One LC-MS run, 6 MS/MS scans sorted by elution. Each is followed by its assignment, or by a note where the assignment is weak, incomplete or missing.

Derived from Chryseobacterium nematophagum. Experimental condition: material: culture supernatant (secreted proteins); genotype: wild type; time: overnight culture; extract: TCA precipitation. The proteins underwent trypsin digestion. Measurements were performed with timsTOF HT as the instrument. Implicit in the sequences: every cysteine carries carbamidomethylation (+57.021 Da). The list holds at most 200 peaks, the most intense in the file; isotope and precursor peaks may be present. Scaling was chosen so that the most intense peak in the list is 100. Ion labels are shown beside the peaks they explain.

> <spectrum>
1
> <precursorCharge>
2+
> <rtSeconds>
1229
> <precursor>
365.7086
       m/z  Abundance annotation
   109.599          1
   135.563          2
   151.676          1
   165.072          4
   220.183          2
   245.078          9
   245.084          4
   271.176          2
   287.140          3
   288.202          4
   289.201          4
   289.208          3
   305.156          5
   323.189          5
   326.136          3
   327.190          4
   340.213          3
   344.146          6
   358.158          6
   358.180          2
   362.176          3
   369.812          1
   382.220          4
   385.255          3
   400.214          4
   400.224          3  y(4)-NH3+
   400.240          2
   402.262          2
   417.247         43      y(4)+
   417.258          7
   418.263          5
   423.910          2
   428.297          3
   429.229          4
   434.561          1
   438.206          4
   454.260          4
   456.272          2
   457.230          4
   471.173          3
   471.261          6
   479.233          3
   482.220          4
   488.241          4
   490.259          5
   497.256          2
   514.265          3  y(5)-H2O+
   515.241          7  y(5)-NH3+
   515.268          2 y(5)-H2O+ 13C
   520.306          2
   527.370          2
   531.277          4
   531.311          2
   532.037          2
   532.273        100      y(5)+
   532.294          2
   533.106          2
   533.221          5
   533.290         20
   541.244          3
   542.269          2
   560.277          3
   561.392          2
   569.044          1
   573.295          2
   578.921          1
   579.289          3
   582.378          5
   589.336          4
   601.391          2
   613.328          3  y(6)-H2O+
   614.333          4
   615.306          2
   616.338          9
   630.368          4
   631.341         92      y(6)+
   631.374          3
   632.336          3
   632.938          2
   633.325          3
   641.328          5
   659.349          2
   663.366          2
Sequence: VVDVNGK (highly likely)

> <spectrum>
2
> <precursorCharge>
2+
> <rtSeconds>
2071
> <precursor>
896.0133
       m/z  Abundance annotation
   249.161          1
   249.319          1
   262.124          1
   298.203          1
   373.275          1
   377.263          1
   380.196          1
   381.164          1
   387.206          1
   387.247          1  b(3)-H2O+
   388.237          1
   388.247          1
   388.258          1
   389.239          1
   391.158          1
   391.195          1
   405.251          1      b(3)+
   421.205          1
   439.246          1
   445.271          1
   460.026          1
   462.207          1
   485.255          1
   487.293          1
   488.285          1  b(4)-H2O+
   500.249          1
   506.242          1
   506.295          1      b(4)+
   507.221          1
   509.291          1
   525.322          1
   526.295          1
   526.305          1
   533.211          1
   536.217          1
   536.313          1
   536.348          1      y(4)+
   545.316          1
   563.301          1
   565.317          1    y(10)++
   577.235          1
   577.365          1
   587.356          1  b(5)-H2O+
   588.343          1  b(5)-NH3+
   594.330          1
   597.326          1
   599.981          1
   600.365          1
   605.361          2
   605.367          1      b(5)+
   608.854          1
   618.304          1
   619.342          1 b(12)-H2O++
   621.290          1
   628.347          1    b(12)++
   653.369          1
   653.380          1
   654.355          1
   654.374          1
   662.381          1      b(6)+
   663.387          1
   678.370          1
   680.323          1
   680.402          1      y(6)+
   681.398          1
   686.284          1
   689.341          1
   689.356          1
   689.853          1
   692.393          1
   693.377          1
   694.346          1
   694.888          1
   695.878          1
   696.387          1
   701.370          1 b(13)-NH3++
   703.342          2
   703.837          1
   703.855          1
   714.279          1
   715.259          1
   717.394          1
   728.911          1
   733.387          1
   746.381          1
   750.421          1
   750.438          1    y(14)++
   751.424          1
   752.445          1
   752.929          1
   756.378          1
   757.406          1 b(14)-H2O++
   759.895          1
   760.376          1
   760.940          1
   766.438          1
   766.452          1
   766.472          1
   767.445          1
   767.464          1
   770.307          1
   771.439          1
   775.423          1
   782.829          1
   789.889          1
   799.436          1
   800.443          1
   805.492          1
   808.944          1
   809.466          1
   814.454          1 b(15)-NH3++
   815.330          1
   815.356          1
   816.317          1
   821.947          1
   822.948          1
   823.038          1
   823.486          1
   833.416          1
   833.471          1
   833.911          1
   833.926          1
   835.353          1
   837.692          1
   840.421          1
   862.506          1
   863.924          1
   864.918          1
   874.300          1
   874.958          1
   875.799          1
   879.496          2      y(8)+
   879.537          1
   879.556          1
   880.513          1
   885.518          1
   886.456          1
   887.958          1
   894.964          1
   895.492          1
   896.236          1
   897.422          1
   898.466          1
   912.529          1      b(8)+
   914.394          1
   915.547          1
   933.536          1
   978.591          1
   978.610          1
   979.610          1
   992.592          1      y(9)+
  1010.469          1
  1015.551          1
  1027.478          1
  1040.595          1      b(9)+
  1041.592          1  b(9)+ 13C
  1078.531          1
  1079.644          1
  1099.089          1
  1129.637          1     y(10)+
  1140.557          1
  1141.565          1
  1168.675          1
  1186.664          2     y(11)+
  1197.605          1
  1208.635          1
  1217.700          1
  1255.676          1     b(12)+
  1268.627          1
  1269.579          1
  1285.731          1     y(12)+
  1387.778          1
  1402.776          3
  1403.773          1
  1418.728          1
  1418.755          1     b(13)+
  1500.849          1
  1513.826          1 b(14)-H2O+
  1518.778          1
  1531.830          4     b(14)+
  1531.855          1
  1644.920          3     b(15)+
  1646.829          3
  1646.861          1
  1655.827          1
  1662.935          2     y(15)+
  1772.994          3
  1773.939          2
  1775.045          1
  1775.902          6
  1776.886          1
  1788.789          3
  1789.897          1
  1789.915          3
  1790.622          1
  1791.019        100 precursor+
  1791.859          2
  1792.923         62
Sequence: KYITVGHLQAGSYLLK (highly likely)

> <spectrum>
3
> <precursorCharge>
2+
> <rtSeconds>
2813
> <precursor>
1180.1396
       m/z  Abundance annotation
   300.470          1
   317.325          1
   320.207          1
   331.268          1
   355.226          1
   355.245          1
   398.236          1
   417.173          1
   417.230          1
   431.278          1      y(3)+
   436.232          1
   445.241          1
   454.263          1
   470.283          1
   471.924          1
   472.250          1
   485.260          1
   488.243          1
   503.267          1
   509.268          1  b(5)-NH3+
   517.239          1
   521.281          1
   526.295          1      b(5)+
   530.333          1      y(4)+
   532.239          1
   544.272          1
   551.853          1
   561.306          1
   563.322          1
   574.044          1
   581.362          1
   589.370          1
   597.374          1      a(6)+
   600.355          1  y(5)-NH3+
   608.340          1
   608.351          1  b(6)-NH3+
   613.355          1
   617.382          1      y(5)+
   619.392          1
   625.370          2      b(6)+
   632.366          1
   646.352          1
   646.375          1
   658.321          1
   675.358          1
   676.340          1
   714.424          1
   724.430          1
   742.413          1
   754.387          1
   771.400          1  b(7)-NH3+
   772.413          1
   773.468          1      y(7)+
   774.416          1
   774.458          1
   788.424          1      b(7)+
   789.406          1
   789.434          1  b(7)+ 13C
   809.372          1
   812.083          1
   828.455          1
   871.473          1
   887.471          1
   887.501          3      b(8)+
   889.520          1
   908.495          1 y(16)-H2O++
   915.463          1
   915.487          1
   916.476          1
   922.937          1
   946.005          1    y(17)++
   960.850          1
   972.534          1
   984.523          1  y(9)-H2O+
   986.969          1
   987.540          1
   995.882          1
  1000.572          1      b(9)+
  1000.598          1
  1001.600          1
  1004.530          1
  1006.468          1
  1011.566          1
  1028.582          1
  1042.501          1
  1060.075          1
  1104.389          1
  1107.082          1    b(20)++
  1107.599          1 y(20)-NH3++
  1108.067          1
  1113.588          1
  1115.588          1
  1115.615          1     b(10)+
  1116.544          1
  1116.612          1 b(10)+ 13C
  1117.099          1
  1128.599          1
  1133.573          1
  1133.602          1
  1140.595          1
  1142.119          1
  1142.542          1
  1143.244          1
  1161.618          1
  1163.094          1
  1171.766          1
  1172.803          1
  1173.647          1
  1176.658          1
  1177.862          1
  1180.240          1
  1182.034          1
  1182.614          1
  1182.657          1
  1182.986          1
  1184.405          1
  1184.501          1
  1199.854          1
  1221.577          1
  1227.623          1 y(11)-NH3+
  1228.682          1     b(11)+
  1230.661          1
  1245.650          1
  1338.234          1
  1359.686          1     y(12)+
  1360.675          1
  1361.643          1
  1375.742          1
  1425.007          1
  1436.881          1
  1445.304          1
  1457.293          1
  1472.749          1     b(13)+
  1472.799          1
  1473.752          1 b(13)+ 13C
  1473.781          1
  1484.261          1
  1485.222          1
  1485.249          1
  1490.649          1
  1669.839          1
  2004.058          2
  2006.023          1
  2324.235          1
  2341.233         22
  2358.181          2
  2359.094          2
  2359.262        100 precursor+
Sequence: QLINGVYVIDIEDNGVSVQRK (about even)

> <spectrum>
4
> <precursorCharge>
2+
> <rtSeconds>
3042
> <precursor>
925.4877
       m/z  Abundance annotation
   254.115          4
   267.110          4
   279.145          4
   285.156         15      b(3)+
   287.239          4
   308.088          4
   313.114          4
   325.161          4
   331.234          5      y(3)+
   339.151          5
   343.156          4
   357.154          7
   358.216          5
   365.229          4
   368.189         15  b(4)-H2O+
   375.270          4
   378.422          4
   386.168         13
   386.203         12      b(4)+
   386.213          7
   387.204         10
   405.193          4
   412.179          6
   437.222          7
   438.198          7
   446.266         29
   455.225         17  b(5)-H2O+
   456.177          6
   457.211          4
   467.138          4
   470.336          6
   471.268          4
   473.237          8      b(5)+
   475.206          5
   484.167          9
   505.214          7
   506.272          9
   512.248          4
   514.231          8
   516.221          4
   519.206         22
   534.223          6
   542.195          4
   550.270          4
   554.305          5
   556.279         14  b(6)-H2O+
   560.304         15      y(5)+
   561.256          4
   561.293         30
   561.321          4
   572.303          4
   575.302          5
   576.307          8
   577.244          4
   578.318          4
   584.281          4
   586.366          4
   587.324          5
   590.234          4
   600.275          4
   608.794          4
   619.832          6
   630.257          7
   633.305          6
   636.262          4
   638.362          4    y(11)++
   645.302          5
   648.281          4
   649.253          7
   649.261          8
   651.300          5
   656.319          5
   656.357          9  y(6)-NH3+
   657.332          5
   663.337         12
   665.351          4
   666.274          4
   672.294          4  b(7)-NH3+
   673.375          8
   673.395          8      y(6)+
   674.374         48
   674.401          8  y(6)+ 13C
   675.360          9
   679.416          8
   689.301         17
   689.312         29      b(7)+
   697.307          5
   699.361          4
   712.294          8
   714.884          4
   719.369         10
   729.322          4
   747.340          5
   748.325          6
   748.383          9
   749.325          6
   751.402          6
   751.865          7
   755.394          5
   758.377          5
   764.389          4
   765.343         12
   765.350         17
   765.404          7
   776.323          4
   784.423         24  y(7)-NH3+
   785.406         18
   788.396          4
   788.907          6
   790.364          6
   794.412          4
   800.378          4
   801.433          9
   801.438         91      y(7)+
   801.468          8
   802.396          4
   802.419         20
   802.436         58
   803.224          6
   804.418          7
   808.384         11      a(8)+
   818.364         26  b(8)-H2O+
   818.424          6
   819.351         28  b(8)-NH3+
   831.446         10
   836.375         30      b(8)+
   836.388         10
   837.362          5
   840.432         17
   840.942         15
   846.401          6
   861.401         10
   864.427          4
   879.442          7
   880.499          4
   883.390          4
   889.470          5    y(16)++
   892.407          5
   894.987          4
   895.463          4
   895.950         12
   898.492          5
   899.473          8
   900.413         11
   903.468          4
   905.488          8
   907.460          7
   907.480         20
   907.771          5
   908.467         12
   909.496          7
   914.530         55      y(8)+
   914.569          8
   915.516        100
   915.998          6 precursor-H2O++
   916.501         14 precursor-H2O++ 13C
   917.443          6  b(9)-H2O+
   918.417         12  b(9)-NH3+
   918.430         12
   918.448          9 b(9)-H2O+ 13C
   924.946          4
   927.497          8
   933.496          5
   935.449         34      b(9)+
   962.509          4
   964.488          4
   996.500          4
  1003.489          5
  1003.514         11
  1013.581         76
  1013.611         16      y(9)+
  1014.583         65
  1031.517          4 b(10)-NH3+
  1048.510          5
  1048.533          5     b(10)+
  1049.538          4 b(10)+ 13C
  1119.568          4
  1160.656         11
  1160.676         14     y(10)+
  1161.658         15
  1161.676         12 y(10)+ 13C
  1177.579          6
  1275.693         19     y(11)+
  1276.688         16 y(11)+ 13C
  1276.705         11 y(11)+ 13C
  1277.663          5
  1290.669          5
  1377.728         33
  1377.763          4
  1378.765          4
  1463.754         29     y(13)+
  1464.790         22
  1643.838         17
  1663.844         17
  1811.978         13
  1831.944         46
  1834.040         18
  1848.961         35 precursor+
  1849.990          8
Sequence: AVNTSTDFVIQLDNAIK picked at isotope +1 (highly likely)

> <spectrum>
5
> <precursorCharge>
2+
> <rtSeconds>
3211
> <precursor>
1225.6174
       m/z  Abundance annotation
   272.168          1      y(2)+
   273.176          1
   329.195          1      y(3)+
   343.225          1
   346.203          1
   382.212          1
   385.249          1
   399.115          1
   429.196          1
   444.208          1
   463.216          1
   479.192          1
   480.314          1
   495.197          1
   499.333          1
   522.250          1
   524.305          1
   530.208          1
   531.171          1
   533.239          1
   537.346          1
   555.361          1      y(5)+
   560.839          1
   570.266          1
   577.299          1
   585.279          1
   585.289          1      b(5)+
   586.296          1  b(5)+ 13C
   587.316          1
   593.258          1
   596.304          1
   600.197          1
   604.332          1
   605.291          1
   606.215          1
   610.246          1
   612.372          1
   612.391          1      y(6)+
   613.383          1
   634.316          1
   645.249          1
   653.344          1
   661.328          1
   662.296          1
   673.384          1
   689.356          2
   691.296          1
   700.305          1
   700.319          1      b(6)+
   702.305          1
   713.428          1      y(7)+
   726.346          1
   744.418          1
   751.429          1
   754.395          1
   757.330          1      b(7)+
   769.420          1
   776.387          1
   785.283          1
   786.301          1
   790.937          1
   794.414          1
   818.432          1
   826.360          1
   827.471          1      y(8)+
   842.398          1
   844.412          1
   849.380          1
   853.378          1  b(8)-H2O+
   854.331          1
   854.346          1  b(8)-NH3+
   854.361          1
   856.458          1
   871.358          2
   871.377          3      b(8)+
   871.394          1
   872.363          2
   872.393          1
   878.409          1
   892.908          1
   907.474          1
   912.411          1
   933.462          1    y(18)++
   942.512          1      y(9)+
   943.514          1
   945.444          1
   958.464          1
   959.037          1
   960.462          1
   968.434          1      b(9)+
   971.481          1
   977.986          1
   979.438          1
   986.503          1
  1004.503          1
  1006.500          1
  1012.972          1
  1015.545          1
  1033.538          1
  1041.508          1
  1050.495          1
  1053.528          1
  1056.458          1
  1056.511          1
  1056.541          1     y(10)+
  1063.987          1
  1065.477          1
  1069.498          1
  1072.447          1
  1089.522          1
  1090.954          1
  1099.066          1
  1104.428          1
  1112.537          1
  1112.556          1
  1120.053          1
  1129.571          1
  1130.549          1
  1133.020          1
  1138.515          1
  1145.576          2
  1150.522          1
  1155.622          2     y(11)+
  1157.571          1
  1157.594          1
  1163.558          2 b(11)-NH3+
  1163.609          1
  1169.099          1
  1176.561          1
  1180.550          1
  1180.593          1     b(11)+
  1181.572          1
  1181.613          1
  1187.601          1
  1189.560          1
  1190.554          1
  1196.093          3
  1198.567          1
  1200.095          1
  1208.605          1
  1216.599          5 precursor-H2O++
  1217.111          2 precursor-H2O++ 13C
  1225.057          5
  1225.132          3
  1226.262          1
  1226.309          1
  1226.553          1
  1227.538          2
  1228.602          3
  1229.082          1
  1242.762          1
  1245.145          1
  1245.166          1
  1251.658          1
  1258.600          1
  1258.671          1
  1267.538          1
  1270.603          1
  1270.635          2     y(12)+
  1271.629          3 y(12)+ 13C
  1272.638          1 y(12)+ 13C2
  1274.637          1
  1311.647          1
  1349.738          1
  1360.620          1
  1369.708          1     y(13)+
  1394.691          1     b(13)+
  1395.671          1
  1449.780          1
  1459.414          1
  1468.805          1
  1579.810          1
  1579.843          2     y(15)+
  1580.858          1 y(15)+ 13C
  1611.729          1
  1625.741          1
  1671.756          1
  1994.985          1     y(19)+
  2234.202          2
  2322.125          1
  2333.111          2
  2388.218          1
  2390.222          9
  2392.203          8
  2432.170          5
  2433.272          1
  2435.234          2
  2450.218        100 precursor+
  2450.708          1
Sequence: NLLDEDGNPLVDVNDNTGLIGPR (highly likely)

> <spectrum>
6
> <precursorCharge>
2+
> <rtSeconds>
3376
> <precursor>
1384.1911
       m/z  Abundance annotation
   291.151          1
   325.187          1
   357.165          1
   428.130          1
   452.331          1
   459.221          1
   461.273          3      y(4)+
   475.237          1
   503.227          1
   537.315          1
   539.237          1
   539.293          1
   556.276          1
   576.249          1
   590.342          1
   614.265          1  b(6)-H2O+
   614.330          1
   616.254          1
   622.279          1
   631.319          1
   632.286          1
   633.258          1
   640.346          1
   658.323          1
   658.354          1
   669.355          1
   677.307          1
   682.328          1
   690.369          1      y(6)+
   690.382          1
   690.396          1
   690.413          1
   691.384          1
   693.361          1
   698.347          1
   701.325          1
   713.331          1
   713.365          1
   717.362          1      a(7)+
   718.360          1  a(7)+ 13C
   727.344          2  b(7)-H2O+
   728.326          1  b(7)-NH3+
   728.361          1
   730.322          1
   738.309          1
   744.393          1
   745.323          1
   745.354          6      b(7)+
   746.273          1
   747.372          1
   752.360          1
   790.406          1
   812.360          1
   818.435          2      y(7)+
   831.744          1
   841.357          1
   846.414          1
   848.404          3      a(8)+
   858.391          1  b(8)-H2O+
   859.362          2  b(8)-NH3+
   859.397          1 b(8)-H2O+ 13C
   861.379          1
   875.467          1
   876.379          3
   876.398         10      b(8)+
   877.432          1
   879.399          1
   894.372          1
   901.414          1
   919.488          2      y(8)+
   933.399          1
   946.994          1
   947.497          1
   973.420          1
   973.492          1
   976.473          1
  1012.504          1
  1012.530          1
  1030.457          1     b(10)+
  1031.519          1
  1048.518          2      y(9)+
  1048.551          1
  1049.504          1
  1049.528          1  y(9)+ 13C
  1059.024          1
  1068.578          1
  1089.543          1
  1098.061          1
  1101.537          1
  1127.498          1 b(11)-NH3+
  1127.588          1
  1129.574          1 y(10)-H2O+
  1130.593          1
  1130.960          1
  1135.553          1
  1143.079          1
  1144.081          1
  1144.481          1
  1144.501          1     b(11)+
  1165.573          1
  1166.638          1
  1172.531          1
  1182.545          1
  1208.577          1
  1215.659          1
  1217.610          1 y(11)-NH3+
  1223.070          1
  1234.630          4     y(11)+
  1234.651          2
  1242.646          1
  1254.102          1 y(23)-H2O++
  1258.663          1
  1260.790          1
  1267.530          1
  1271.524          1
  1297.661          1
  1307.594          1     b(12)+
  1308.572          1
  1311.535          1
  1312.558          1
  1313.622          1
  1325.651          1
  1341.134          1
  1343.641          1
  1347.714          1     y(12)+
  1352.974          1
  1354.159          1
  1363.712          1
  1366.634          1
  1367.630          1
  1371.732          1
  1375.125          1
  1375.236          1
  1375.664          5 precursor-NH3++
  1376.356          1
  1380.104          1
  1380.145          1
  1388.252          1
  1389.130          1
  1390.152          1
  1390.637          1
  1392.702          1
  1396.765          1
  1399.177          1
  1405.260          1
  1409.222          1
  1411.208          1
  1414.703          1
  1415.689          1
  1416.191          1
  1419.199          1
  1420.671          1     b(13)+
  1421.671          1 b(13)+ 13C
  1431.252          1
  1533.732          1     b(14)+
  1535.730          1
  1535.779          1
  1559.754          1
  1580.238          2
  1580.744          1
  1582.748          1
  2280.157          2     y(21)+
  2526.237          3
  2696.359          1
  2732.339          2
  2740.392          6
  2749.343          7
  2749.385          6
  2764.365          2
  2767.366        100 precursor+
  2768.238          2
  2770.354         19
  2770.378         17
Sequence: EINMSGIMPGNYIISVETQTQTVNK (highly likely)